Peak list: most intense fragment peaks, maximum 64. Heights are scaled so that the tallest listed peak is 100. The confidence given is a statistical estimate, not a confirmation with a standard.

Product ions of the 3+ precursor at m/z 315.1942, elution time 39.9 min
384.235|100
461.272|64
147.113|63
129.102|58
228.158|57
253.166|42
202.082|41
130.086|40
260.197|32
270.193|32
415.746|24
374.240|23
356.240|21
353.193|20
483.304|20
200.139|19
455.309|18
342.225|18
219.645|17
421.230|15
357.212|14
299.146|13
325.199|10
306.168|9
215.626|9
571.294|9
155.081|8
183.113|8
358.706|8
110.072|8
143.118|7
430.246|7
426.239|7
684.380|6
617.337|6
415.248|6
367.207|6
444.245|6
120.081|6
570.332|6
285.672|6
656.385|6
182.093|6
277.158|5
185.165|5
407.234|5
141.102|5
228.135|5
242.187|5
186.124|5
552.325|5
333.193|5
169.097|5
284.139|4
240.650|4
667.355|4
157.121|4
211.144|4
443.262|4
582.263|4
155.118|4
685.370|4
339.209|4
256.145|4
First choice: LRNVSNLK
Assignment confidence: 0.99
Modifications: none; Monoisotopic mass: 942.5611 Da; Precursor error: -0.3 ppm; Bonds covered: 7 of 7; Protein match: Saccharopine dehydrogenase-like oxidoreductase (SCCPDH, Q8NBX0); Position in protein: 213-220; Taxon: Homo sapiens; Observed mass: 942.561 Da
Ion assignments:
384.235 b(3)+
461.272 y(4)+
147.113 y(1)+
129.102 y(1)-H2O+
253.166 b(2)-NH3+
202.082 int(SN)
130.086 y(1)-NH3+
260.197 y(2)+
270.193 b(2)+
415.746 y(7)++
374.240 y(3)+
356.240 a(3)+
483.304 b(4)+
200.139 int(NL-CO)
455.309 a(4)+
357.212 y(3)-NH3+
684.380 b(6)+
367.207 b(3)-NH3+
444.245 y(4)-NH3+
570.332 b(5)+
285.672 b(5)++
656.385 a(6)+
277.158 b(5)-NH3++
407.234 y(7)-NH3++
228.135 int(NL)
242.187 y(2)-H2O+
552.325 b(5)-H2O+
667.355 b(6)-NH3+
443.262 y(4)-H2O+

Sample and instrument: Source organism: Homo sapiens. Recorded for this sample: method: Q Exactive, LC-MS/MS. Proteins were cut into peptides with trypsin. For these spectra the fragmentation method was HCD.